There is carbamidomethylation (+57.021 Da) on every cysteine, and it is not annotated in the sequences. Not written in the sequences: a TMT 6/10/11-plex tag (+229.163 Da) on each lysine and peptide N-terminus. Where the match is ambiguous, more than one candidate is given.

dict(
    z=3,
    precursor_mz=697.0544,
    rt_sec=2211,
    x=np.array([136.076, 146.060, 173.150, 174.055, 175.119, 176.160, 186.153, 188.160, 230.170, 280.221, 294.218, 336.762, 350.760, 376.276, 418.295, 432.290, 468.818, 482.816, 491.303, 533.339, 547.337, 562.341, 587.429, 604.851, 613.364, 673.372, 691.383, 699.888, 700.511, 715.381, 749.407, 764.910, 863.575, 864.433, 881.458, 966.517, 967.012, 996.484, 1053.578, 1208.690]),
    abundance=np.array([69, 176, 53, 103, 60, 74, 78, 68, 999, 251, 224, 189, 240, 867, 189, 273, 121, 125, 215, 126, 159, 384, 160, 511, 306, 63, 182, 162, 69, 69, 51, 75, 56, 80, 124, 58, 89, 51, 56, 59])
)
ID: KLYTEDW[+3.9949]EADK
Certainty: 90%
Elemental formula: C86[13C]12H152N17[15N]3O29
Error: +3.2 ppm
Share of listed intensity explained: 70%
Observed mass: 2088.141 Da
Residues whose order the peaks leave open: none
Identified fragments: immonium Y 136.076, cleaved tag 230.170, b1++ 294.218, b2++ 350.760, y1 376.276, b3++ 432.290, b4++ 482.816, y2 491.303, b5++ 547.337, y3 562.341, b1 587.429, b6++ 604.851, y4-H2O 673.372, y4 691.383, b7++ 699.888, b2 700.511, b3 863.575, y5-NH3 864.433, y5 881.458, y6 996.484, b6 1208.690

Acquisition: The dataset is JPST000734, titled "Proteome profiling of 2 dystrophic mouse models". Derived from Mus musculus. Sample details: strain: C57BL/6 background; material: tibialis anterior muscle; health: mixed: healthy and Duchenne muscular dystrophy models; time: 80 weeks of age; multiplexed genotypes: wild type, mdx, mdx52 (3 mice each); fraction: IEF fraction 46. The proteins had been digested by trypsin. Fragmentation: HCD; instrument: Q Exactive.